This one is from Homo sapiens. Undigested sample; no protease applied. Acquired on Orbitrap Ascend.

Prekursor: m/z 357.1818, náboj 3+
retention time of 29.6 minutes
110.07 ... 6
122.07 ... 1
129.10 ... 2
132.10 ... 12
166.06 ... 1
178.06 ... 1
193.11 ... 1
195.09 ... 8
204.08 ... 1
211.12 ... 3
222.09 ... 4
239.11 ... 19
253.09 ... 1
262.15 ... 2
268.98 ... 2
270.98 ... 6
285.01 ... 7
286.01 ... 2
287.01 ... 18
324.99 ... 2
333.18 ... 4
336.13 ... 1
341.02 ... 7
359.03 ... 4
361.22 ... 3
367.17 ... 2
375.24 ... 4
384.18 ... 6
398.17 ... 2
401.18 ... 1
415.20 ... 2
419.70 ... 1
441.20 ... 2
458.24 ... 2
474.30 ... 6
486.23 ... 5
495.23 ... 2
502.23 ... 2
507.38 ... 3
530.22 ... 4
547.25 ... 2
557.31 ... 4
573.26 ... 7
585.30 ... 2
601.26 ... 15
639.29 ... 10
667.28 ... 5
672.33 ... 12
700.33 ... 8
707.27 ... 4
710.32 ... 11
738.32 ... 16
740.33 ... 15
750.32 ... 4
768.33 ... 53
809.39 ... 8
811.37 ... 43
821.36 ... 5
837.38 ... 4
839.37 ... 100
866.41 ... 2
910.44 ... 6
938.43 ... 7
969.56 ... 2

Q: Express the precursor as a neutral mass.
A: Computed: 1068.524 Da. Method: (m/z − 1.00728) × 3.

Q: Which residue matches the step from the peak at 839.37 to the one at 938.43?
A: That is a gap of 99.06, so it matches valine (V) (residue mass 99.07).

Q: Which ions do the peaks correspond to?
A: 132.10: y1 +I, 239.11: b2 +TH, 639.29: b5 +DER, 768.33: b6 +E, 839.37: b7 +A, 938.43: b8 +V, 336.13: b3-H2O, 750.32: b6-H2O, 821.36: b7-H2O, 211.12: a2, 740.33: a6, 811.37: a7, 910.44: a8, 253.09: HD internal, 401.18: DER internal, 415.20: ERE internal, 486.23: EREA internal, 530.22: DERE internal, 110.07: immonium H

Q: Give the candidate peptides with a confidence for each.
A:
* THDEREAVI, 0.95
Probable co-eluting peptide: THQQVVSRI (3+), giving 367.17: b3, 375.24: y3, 474.30: y4, 495.23: b4